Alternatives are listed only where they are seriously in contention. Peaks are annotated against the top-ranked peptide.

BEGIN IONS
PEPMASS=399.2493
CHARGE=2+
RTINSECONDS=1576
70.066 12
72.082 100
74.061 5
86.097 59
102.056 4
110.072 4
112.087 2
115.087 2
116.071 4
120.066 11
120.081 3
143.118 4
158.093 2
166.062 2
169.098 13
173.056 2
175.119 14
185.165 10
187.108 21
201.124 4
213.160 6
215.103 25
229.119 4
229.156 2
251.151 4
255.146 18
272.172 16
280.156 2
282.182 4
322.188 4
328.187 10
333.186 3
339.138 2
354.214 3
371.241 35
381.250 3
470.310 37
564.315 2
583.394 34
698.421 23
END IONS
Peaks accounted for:
immonium V 72.082
immonium L/I 86.097
y4 470.310
y3 371.241
y5 583.394
b2 215.103
y6 698.421
a2 187.108
y2-NH3 255.146
y2 272.172
y1 175.119
immonium P 70.066
int. LV-CO 185.165
b3 328.187
int. LV 213.160
int. DL-CO 201.124
int. DL 229.119
y3-NH3 354.214
immonium R-NH3 112.087
y1-NH3 158.093
Candidate: VDLVVPR
Confidence: secure, 99%
Not ruled out: none in contention
PTMs: none; Elemental formula: C36H64N10O10; Calculated mass: 796.4807 Da; Bond coverage: 6 of 6; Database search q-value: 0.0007; Source protein: Caspase family p20 domain-containing protein (NITINOP_1601, A0A0S4KTG4); Position in protein: 64-70; Taxon: Candidatus Nitrospira; Residues whose order the peaks leave open: none

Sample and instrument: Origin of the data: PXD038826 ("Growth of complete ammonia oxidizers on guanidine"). This one is from Candidatus Nitrospira inopinata. Protease used: trypsin. The mass spectrometer used was Q Exactive HF, with HCD as the fragmentation method.